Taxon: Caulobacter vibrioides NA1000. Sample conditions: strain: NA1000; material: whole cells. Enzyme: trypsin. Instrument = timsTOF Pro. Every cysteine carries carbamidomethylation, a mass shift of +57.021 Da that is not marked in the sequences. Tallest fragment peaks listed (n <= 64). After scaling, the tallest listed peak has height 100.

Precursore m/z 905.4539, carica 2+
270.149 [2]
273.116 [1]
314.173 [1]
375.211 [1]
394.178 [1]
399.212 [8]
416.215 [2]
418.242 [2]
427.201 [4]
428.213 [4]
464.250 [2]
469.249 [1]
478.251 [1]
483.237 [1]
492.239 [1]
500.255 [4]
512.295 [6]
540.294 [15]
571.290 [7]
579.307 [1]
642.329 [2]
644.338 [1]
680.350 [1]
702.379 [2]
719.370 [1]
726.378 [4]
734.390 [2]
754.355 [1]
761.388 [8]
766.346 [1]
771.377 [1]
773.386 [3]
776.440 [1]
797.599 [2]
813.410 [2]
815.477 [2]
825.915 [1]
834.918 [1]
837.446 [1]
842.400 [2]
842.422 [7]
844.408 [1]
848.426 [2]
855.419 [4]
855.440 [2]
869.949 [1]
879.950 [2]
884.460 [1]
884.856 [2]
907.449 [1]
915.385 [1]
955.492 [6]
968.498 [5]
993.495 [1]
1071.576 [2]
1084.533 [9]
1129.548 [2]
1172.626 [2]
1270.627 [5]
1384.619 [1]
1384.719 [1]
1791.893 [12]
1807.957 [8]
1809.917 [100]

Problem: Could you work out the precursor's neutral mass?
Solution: Take the m/z, subtract 1.00728, multiply what remains by 2, and you get 1808.893 Da.

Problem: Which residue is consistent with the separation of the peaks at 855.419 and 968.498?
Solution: The step is 113.079; leucine or isoleucine (L/I) has residue mass 113.084 and matches it.

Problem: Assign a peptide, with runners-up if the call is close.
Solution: AAFHLWEIAEAAHSTR (0.99)

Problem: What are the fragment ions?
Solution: 500.255 [y4] | 571.290 [y5 +A] | 642.329 [y6 +A] | 771.377 [y7 +E] | 842.422 [y8 +A] | 955.492 [y9 +I] | 478.251 [y9(2+)] | 1084.533 [y10 +E] | 1270.627 [y11 +W] | 869.949 [y15(2+)] | 427.201 [b4] | 540.294 [b5 +L] | 726.378 [b6 +W] | 855.419 [b7 +E] | 968.498 [b8 +I] | 483.237 [y4-NH3] | 754.355 [y7-NH3] | 469.249 [y9-H2O(2+)] | 825.915 [y14-NH3(2+)] | 399.212 [a4] | 512.295 [a5] | 314.173 [int EIA]

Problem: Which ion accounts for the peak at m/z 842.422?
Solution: The ion y8 gives the peak at m/z 842.422; it corresponds to the last 8 residues (AEAAHSTR), charge 1+.

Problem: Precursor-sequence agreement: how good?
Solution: Compared with the calculated m/z (905.4552), the error amounts to -1.4 ppm.

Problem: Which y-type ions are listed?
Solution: y4, y5, y6, y7, y8, y9, y10, y11 and y15.

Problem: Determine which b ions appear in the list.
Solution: b4, b5, b6, b7 and b8.